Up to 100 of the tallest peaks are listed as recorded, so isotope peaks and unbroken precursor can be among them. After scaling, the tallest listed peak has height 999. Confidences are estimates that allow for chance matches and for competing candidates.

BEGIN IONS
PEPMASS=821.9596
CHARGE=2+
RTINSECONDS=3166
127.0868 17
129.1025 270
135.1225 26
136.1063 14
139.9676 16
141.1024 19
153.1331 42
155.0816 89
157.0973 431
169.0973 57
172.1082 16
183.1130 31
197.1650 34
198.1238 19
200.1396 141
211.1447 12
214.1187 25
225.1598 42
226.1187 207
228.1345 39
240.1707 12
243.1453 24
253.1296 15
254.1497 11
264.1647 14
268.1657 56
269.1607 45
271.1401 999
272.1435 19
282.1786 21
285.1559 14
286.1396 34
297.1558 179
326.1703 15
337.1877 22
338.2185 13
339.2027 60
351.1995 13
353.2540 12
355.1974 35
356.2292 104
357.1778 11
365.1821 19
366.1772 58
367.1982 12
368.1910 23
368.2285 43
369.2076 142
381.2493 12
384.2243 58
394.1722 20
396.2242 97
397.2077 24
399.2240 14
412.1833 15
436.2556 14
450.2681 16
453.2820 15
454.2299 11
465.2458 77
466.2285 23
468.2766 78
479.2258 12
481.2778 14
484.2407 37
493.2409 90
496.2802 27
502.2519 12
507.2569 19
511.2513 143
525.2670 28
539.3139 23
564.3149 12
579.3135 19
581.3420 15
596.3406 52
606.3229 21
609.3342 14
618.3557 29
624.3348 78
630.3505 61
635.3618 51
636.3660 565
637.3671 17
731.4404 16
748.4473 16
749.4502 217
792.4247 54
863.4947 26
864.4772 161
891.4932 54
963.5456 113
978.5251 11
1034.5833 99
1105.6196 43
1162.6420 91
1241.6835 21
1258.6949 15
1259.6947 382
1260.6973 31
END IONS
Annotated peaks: {"271.1401": "b3", "636.3660": "y6", "157.0973": "b2", "1259.6947": "y13", "129.1025": "a2", "749.4502": "y7", "226.1187": "int(PGA)", "297.1558": "int(PGAA)", "864.4772": "y8", "511.2513": "int(PGAAVD)", "369.2076": "y3", "200.1396": "int(NL-CO)", "963.5456": "y9", "356.2292": "a4", "1034.5833": "y10", "396.2242": "int(PGAAV)", "1162.6420": "y12", "155.0816": "int(PG)", "468.2766": "y4", "630.3505": "y13^2+", "339.2027": "int(LPGA)", "384.2243": "b4", "169.0973": "int(PA)", "268.1657": "int(LPG)", "1105.6196": "y11", "153.1331": "y1", "228.1345": "int(NL)", "484.2407": "int(PAVSE)", "355.1974": "int(PAVS)", "286.1396": "int(AVD)", "1260.6973": "y13 iso1", "618.3557": "y6-H2O", "135.1225": "y1-H2O", "214.1187": "int(VN)", "243.1453": "a3", "397.2077": "int(DLPA)", "539.3139": "y5", "282.1786": "y2", "1241.6835": "y13-H2O", "272.1435": "b3 iso1", "141.1024": "int(PA-CO)", "127.0868": "int(PG-CO)", "637.3671": "y6 iso1", "450.2681": "y4-H2O", "731.4404": "y7-H2O", "581.3420": "a7", "326.1703": "int(DLP)", "453.2820": "a5", "253.1296": "b3-H2O", "136.1063": "y1-NH3", "609.3342": "b7", "481.2778": "b5", "264.1647": "y2-H2O", "399.2240": "int(AVDL)", "351.1995": "y3-H2O", "367.1982": "b4-NH3", "211.1447": "int(LP)", "381.2493": "int(LPAV)", "357.1778": "int(AAVD)"}
Possible sequences:
* GVNLPGAAVDLPAVSEK[Label:13C(6)] [99%]
Modifications: a heavy SILAC label on K17
Molecular formula: C66[13C]6H121N19O24
Error: +0.8 ppm
Explained intensity: 82%
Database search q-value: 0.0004
Protein match: Pyruvate kinase PKM (Pkm, P52480)
Location: 208-224
Organism: Mus musculus
Neutral mass: 1641.905 Da

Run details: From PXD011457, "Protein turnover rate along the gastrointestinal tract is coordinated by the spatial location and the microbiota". Taxonomy: Mus musculus. Digestion enzyme: trypsin. Fragmentation technique: HCD.